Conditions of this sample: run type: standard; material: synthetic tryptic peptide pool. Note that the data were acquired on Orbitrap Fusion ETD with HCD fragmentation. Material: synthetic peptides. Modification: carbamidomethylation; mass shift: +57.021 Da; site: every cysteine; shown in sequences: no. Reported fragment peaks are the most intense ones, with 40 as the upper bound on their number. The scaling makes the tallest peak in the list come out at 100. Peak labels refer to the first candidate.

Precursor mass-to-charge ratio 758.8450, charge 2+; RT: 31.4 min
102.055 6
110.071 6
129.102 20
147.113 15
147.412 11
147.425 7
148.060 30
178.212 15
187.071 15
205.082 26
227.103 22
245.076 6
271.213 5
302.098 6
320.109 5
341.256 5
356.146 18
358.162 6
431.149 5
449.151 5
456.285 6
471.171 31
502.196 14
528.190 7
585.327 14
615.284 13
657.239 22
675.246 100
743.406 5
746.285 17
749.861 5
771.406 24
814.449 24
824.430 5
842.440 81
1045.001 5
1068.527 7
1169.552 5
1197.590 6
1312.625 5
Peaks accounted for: imm E 102.06, y1 148.06, y2-H2O 187.07, y2 205.08, internal PE 227.10, internal DE 245.08, y3-H2O 302.10, y3 320.11, b3 341.26, internal PEE 356.15, internal IDE 358.16, y4-H2O 431.15, y4 449.15, b4 456.29, internal PEED 471.17, internal DEWA 502.20, internal PEEDG 528.19, b5 585.33, y6-H2O 657.24, y6 675.25, a6 743.41, y7 746.29, b6 771.41, a7 814.45, b7-H2O 824.43, b7 842.44, b9 1068.53, b10 1197.59, b11 1312.63
Best hit: KVIDEWAPEEDGE (confidence 0.99)
Mods: none | Chemical formula: C66H97N15O26 | Theoretical neutral mass: 1515.6729 Da | Explained intensity: 83% | Bond coverage: 9 of 12 | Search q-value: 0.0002 | Measured neutral mass: 1515.675 Da | Cleavage: one end was not made by the enzyme | Residues the ladder does not order: K1-I3, P8-E9